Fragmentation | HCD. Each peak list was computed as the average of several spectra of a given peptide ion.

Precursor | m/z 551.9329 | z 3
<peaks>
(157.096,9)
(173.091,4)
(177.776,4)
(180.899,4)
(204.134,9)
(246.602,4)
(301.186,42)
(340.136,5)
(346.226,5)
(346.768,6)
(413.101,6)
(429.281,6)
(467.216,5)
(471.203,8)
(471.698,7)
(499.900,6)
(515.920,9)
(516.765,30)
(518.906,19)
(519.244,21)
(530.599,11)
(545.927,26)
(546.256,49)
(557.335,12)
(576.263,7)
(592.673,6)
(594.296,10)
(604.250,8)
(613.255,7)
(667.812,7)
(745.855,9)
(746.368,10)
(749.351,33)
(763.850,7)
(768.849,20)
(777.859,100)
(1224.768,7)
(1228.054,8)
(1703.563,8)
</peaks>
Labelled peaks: 204.134 y2 +GK | 301.186 y3 +P | 429.281 y4 +K | 557.335 y5 +Q | 594.296 y9^2+ | 667.812 y10^2+ +M(+15.99) | 749.351 y11^2+ +Y | 499.900 y11^3+ | 777.859 y12^2+ +G | 518.906 y12^3+ | 157.096 b2 +VG | 604.250 b5 +YM(+15.99)H | 613.255 b9^2+ | 745.855 y12-CH4SO^2+ | 576.263 a5 | 530.599 precursor-CH4SO^3+ | 545.927 precursor-H2O^3+ | 546.256 precursor-NH3^3+ | 340.136 internal HW(+15.99) | 519.244 y12^3+ isotope | 746.368 y12-CH4SO^2+ isotope
Ranking:
#1 VGYM(+15.99)HW(+15.99)YQQKPGK	probable
#2 VGYM(+15.99)H(+15.99)WYQQKPGK	outside chance
The fragments leave the site open.
Elemental formula: C76H108N20O20S
Calculated mass: 1652.7769 Da
Residues the ladder does not order: W6-Q8, G12-K13